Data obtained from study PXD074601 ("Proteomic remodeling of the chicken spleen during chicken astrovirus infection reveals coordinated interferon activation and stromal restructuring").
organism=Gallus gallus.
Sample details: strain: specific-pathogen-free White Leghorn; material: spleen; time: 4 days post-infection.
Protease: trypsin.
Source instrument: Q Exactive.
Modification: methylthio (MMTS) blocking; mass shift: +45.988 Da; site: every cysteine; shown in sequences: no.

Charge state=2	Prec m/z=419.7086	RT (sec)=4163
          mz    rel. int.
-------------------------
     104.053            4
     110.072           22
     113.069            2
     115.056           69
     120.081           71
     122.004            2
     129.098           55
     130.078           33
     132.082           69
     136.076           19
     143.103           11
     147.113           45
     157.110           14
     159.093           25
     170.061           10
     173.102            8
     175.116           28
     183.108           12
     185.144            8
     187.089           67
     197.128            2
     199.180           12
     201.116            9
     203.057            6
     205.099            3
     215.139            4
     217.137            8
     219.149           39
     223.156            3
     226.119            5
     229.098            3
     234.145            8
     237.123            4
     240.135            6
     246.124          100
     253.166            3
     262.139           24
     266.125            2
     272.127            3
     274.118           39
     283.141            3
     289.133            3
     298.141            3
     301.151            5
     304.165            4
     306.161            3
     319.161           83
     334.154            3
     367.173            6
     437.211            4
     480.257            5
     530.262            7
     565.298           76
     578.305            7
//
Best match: SWFVGDK, 80%
Observed mass: 837.403 Da
Ions assigned: 120.081 [immonium F] | 147.113 [y1] | 159.093 [immonium W] | 246.124 [a2] | 262.139 [y2] | 274.118 [b2] | 301.151 [y3-H2O] | 304.165 [FVG internal] | 306.161 [WF-CO internal] | 319.161 [y3] | 334.154 [WF internal] | 565.298 [y5]